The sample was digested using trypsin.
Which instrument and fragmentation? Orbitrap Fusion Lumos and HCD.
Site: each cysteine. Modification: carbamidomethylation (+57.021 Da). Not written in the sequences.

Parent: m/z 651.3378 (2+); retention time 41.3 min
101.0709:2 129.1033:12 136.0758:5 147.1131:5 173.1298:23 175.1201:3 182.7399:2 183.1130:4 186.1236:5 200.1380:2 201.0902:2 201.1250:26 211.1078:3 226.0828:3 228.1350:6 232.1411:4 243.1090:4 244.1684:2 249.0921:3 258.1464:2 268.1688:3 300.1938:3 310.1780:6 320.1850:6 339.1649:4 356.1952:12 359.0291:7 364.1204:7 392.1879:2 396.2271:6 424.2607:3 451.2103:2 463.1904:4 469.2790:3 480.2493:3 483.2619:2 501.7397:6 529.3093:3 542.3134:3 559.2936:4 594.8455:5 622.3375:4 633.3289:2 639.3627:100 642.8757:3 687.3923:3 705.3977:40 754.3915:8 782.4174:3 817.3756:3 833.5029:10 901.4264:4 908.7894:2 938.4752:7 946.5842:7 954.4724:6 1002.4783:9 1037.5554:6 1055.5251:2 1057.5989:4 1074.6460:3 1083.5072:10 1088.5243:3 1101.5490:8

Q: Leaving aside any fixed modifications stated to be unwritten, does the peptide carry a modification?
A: Yes, the peptide carries oxidation on M5.

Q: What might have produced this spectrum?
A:
1. TVVTM[Oxidation]DPPNVGR, 0.99

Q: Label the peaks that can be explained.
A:
639.3627: y6
201.1250: b2
173.1298: a2
1002.4783: y9
754.3915: y7
1101.5490: y10
364.1204: TM[Oxidation]D internal
938.4752: y9-CH4SO
320.1850: y6²⁺
501.7397: y9²⁺
901.4264: y8
183.1130: b2-H2O
622.3375: y6-NH3
463.1904: VTM[Oxidation]D internal
232.1411: y2
542.3134: y5
249.0921: TM[Oxidation] internal
175.1201: y1
300.1938: b3

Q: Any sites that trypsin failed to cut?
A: Zero missed sites.

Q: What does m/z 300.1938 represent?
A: The ion b3 gives the peak at m/z 300.1938; it corresponds to the first 3 residues (TVV), charge 1+.